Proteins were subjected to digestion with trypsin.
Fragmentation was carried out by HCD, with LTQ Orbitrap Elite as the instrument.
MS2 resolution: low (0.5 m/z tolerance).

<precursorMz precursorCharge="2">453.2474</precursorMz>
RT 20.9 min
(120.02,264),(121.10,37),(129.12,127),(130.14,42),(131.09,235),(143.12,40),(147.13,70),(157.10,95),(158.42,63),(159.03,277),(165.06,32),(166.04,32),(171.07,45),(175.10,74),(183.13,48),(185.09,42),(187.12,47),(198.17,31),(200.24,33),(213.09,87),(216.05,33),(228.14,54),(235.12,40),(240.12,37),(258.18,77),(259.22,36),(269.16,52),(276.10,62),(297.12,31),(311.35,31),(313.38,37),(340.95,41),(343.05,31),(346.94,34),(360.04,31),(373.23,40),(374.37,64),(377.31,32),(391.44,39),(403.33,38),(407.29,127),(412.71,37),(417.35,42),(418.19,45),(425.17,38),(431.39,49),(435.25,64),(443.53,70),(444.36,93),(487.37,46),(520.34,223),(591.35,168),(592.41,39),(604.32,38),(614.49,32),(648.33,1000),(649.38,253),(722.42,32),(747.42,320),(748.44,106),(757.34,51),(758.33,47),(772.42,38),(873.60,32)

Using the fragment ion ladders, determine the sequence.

Charge 2+ and m/z 453.2474 put the neutral mass of the precursor at 904.480 Da.

y ladder, starting at 19.018 for water plus a proton, read from the C-terminus:
y1 175.10: +156.08 = R
y2 276.10: +101.00 = T
y3 407.29: +131.19 = M
y4 520.34: +113.05 = L/I
y5 591.35: +71.01 = A
y6 648.33: +56.98 = G
y7 747.42: +99.09 = V
From the final y ion to the whole peptide (MH+): 158.07 = a gap consistent with A + S, or G + T

The steps fix [gap 158.07]VGALMTR, where a mass stands for residues that they leave open. Mass does not tell L from I, so L stands for either.

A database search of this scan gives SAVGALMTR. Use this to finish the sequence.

The gap of 158.07 is SA, calculated 158.069.
Total: 904.480 Da calculated, 904.480 Da from the precursor.

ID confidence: confident
Annotated peaks: a2 at 131.09; y1-H2O at 157.10; b2 at 159.03; y1 at 175.10; b3-H2O at 240.12; y2 at 276.10; b4-H2O at 297.12; y3 at 407.29; precursor-H2O++ at 444.36; y4 at 520.34; y5 at 591.35; y5 13C at 592.41; y6 at 648.33; y6 13C at 649.38; y7 at 747.42; y7 13C at 748.44